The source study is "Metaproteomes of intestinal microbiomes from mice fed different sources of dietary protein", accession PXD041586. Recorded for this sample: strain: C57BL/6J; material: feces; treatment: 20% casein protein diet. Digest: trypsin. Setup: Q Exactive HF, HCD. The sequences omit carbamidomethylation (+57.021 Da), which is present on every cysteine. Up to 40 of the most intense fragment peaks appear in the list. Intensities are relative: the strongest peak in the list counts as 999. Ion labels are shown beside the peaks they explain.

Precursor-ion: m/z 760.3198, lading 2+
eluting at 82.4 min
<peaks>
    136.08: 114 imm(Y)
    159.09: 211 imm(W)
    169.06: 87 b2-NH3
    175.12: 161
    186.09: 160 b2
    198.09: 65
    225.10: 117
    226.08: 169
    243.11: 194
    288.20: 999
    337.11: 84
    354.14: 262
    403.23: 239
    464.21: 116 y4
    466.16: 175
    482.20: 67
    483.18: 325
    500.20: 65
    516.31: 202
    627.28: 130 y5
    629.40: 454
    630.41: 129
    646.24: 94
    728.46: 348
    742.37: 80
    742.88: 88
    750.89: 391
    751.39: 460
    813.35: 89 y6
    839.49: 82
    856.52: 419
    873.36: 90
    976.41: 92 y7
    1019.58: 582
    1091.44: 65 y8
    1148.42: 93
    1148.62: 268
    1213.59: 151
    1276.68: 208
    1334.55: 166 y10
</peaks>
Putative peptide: GQWGDYWYMGEK
Chance of being right: 75%
Other candidates: GQGWDYWYMGEK, probability 10%
Precursor neutral mass: 1518.625 Da
Looks chimeric with: QNQEYQVLLDIR (2+, m/z 759.90): y1 175.12, b2 243.11, y2 288.20, y3 403.23, b4 500.20, y4 516.31, y5 629.40, y6 728.46, y7 856.52, y8 1019.58, y9 1148.62, y10 1276.68